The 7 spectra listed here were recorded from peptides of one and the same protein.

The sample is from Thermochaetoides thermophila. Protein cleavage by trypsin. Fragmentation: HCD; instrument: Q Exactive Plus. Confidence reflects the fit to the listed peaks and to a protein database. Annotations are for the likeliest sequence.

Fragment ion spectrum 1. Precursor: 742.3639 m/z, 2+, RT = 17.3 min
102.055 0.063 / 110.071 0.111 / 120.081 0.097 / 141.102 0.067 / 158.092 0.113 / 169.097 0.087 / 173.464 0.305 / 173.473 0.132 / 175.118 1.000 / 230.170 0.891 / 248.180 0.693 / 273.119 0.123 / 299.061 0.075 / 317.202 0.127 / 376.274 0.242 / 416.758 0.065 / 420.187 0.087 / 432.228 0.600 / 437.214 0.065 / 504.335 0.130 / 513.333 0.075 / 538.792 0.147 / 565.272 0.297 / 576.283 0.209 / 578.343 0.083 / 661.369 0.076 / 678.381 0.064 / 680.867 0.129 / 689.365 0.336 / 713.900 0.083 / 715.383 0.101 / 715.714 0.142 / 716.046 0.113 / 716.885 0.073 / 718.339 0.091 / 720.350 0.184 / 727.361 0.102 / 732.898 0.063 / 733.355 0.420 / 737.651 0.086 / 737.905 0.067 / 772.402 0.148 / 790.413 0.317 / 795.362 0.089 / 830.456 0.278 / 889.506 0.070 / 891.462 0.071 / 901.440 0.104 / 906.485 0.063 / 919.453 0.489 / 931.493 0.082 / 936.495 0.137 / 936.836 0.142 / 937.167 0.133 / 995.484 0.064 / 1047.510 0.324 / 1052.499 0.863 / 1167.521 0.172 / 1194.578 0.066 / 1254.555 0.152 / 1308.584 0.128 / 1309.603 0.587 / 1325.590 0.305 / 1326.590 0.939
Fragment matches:
y1 +R	175.118
y3 +FD	437.214
y4 +Q	565.272
y6 +TE	795.362
y8 +SL	995.484
y9 +G	1052.499
y10 +D	1167.521
b1 +(+229.16)-S	317.202
b2 +D	432.228
b4 +GS	576.283
b5 +L	689.365
b6 +T	790.413
b7 +E	919.453
b8 +Q	1047.510
b9 +F	1194.578
b10 +D	1309.603
y1-NH3	158.092
y2-NH3	273.119
y3-NH3	420.187
b6-H2O	772.402
b7-H2O	901.440
a5	661.369
a7	891.462
precursor-H2O^2+	733.355
imm E	102.055
imm F	120.081
cleaved tag	230.170
Match: (+229.16)-SDGSLTEQFDR, probability 99%

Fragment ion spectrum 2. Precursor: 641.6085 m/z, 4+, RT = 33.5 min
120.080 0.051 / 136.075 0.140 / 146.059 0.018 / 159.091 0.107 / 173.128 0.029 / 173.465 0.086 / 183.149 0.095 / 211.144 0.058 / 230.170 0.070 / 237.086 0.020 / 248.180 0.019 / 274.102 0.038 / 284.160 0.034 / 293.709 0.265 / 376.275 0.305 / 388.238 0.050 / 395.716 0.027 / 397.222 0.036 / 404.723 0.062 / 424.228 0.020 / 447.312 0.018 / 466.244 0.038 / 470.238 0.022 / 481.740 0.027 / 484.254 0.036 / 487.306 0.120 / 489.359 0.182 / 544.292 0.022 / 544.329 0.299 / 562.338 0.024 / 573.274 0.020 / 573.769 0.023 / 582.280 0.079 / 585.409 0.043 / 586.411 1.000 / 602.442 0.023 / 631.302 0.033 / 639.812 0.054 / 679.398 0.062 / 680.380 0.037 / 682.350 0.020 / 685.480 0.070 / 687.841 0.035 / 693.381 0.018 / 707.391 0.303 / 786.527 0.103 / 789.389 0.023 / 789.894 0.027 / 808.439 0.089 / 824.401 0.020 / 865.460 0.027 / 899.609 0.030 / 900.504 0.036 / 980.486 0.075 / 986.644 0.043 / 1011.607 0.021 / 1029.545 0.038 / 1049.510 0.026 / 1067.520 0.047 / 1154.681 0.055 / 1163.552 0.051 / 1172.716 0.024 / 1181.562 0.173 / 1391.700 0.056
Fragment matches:
y1 +K(+229.16)	376.275
y2 +L	489.359
y3 +P	586.411
y3^2+	293.709
y4 +V	685.480
y5 +T	786.527
y6 +I	899.609
y7 +S	986.644
y8 +W	1172.716
b2 +(+229.16)-SA	388.238
b3 +V	487.306
b4 +G	544.329
b5 +Y	707.391
b6 +T	808.439
b7 +G	865.460
b8 +D	980.486
b9 +S	1067.520
b10 +N	1181.562
b12 +PL	1391.700
b9-H2O	1049.510
b10-H2O	1163.552
a5	679.398
int(PL-CO)	183.149
int(PL)	211.144
int(TGD)	274.102
int(PLW)	397.222
int(PLWS)	484.254
imm Y	136.075
imm W	159.091
cleaved tag	230.170
Match: (+229.16)-SAVGYTGDSNPLWSITVPLK(+229.16), probability 99%

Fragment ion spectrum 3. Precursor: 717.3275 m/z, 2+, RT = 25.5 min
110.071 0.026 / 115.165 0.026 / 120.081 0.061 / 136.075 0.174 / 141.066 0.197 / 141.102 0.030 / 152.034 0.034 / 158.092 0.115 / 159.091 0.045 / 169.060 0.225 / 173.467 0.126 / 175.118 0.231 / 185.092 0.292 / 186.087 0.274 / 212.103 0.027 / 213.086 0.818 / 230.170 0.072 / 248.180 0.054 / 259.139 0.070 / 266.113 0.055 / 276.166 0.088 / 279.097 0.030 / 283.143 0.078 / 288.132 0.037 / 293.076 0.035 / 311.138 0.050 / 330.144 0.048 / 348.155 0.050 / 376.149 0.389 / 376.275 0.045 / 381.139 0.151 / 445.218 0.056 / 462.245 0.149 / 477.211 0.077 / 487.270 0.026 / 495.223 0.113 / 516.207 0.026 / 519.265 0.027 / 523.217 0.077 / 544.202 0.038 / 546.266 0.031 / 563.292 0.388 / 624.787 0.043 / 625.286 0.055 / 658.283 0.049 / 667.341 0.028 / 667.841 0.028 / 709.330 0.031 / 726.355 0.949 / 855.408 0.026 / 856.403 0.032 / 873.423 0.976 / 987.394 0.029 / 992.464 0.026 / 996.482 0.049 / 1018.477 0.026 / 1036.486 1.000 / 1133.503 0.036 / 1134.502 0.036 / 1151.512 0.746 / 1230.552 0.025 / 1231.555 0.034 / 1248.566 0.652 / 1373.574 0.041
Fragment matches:
y1 +R	175.118
y2 +T	276.166
y3 +W	462.245
y4 +T	563.292
y5 +Y	726.355
y6 +F	873.423
y7 +Y	1036.486
y8 +D	1151.512
y9 +P	1248.566
y9^2+	624.787
b2 +AN	186.087
b3 +P	283.143
y2-NH3	259.139
y3-NH3	445.218
y4-NH3	546.266
y5-NH3	709.330
y6-H2O	855.408
y6-NH3	856.403
y7-H2O	1018.477
y8-H2O	1133.503
y9-H2O	1230.552
b2-NH3	169.060
b3-NH3	266.113
b4-NH3	381.139
b5-NH3	544.202
a2	158.092
int(PD-CO)	185.092
int(NP)	212.103
int(PD)	213.086
int(DY)	279.097
int(TW)	288.132
int(YF)	311.138
int(PDY)	376.149
int(PDYF)	523.217
imm F	120.081
imm Y	136.075
imm W	159.091
y9^2+ M+1	625.286
y8-H2O M+1	1134.502
y9-H2O M+1	1231.555
Match: ANPDYFYTWTR, probability 99%

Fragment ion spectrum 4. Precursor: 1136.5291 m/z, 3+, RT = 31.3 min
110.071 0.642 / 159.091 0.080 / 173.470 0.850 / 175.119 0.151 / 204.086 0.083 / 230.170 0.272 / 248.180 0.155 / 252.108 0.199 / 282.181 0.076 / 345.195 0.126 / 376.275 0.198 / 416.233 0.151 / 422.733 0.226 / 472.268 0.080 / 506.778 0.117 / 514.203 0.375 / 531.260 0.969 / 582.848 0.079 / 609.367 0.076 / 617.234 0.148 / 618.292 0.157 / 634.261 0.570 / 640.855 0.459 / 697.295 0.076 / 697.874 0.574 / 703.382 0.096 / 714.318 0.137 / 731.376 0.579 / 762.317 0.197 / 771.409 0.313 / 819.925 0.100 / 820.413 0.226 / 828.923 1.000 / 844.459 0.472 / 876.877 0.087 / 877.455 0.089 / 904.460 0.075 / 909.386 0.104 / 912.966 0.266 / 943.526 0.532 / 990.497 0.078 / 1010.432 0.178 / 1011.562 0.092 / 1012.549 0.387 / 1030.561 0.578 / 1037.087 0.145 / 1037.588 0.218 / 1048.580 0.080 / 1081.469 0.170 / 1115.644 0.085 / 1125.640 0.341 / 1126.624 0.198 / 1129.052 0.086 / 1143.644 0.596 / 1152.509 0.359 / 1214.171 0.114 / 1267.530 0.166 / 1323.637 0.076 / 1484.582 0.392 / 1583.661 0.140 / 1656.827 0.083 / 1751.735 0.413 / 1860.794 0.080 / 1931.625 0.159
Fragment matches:
y1 +R	175.119
y5	634.261
y6 +Q	762.317
y7 +F	909.386
y8 +T	1010.432
y9 +A	1081.469
y10 +A	1152.509
y11 +D	1267.530
y13 +GC(+57.02)	1484.582
y14 +V	1583.661
y16 +PA	1751.735
b1 +(+229.16)-D	345.195
b2 +A	416.233
b3 +N(+0.98)	531.260
b4 +S	618.292
b5 +I	731.376
b6 +L	844.459
b7 +V	943.526
b8 +S	1030.561
b9 +I	1143.644
b10^2+ +H	640.855
b11^2+ +N	697.874
b12^2+ +F	771.409
b13 +D	1656.827
b13^2+	828.923
b14^2+ +P	877.455
b15^2+ +A	912.966
b23^2+	1323.637
y5-NH3	617.234
b8-H2O	1012.549
b9-H2O	1125.640
b9-NH3	1126.624
b13-H2O^2+	819.925
b13-NH3^2+	820.413
b15-NH3^2+	904.460
a5	703.382
a9	1115.644
int(HN)	252.108
int(HNFD)	514.203
imm H	110.071
cleaved tag	230.170
Match: (+229.16)-DAN(+0.98)SILVSIHNFDPAVGC(+57.02)DAATFQPC(+57.02)SDR, probability 99%

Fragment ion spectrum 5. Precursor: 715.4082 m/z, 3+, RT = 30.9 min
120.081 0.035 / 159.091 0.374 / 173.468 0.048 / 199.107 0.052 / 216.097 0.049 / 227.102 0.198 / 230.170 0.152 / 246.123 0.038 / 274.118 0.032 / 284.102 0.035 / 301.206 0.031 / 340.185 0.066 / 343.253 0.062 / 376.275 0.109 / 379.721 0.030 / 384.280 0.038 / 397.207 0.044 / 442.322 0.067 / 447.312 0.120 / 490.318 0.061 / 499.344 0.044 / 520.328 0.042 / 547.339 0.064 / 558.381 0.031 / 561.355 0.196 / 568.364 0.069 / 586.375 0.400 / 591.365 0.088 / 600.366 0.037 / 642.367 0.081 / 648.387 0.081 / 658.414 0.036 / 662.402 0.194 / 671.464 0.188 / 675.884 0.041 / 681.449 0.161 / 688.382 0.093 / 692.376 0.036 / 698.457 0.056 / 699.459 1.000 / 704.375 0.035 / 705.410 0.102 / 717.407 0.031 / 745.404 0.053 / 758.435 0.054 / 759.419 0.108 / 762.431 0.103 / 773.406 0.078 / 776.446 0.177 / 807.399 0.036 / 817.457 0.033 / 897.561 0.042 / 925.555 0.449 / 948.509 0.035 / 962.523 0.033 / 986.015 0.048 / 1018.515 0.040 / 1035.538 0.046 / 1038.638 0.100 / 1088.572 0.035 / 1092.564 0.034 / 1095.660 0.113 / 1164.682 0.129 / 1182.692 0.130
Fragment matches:
y2 +K(+229.16)A	447.312
y3 +N	561.355
y4 +T	662.402
y5 +N	776.446
y6 +W	962.523
b1 +(+229.16)-L	343.253
b2 +V	442.322
b3 +G	499.344
b4 +S	586.375
b5 +I	699.459
b7 +PE	925.555
b8 +L	1038.638
b9 +G	1095.660
b10 +S	1182.692
y5-H2O	758.435
y5-NH3	759.419
y5-H2O^2+	379.721
y8-H2O	1088.572
b4-H2O	568.364
b5-H2O	681.449
b10-H2O	1164.682
a4	558.381
a5	671.464
a7	897.561
int(PE-CO)	199.107
int(NT)	216.097
int(PE)	227.102
int(SW-CO)	246.123
int(SW)	274.118
int(IPE)	340.185
int(PELG)	397.207
imm W	159.091
cleaved tag	230.170
Match: (+229.16)-LVGSIPELGSWNTNK(+229.16)A, probability 99%

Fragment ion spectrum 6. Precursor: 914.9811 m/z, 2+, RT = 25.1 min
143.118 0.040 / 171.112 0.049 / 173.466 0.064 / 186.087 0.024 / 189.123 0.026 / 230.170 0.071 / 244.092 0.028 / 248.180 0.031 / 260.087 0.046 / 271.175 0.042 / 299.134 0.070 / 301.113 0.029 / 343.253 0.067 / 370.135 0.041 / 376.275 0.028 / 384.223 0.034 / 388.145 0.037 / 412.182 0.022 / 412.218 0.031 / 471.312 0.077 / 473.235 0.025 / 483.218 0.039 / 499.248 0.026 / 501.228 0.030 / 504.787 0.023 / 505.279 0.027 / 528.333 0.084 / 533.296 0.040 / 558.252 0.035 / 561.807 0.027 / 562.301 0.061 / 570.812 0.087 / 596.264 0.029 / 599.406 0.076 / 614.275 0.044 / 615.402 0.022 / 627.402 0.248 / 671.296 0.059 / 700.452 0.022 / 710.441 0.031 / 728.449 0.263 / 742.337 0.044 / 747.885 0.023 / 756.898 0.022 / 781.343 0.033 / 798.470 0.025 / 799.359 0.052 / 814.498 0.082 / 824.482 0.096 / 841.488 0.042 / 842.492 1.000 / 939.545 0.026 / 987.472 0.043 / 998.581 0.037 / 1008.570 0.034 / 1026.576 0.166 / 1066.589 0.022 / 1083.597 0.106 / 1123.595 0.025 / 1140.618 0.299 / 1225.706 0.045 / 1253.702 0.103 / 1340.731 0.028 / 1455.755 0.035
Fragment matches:
y2 +LG	189.123
y12	987.472
b1 +(+229.16)-L	343.253
b2 +Q	471.312
b3 +G	528.333
b4 +V	627.402
b5 +T	728.449
b6 +N	842.492
b7 +P	939.545
b8 +S	1026.576
b9 +G	1083.597
b10 +G	1140.618
b11 +L	1253.702
b12 +S	1340.731
b13 +D	1455.755
y2-H2O	171.112
y7-H2O	558.252
b5-H2O	710.441
b6-H2O	824.482
b8-H2O	1008.570
b10-NH3	1123.595
a4	599.406
a5	700.452
a6	814.498
a8	998.581
a11	1225.706
int(QG)	186.087
int(DGA)	244.092
int(SDG)	260.087
int(NPS)	299.134
int(DGAG)	301.113
int(VTNP)	412.218
int(PSGGLS)	499.248
cleaved tag	230.170
Match: (+229.16)-LQGVTNPSGGLSDGAGLG, probability 99%

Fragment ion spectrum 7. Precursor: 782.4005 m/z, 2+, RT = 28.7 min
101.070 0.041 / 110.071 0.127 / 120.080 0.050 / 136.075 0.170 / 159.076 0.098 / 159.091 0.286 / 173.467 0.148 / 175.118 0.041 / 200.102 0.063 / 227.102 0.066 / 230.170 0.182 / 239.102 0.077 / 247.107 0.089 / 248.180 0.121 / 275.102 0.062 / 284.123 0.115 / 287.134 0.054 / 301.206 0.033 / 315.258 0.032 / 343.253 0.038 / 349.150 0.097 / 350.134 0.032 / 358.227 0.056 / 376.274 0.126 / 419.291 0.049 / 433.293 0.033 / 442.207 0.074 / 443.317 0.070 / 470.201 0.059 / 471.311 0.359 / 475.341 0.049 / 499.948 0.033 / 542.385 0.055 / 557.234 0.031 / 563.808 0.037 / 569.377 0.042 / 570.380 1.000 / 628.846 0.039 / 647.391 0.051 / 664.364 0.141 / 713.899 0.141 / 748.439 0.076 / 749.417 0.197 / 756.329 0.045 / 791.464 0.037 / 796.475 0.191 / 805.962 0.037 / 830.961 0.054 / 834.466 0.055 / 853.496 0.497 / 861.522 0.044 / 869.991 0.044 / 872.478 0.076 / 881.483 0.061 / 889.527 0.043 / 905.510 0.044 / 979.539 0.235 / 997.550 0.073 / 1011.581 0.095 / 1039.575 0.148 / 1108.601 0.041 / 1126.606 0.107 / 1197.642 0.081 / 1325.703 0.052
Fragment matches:
y2 +YG	239.102
b1 +(+229.16)-A	301.206
b2 +G	358.227
b3 +I	471.311
b4 +V	570.380
b6 +PE	796.475
b7 +G	853.496
b8 +W	1039.575
b9 +S	1126.606
b10 +A	1197.642
b11 +Q	1325.703
y3-H2O	349.150
y3-NH3	350.134
b9-H2O	1108.601
a3	443.317
a4	542.385
a8	1011.581
int(SA)	159.076
int(AQ)	200.102
int(PE)	227.102
int(PEG)	284.123
int(SAQ)	287.134
int(PEGW)	470.201
int(PEGWS)	557.234
imm Q	101.070
imm Y	136.075
imm W	159.091
cleaved tag	230.170
Match: (+229.16)-AGIVPEGWSAQYG, probability 99%

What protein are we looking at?
Glucoamylase (CTHT_0002240, G0RZA2, Chaetomium thermophilum).

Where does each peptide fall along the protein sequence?
ANPDYFYTWTR (110-120), LQGVTNPSGGLSDGAGLG (155-172), DANSILVSIHNFDPAVGCDAATFQPCSDR (316-344), SDGSLTEQFDR (465-475), AGIVPEGWSAQYG (501-513), LVGSIPELGSWNTNKA (583-598), SAVGYTGDSNPLWSITVPLK (602-621).

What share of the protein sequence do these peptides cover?
Out of 667 residues, 118; that is 18%.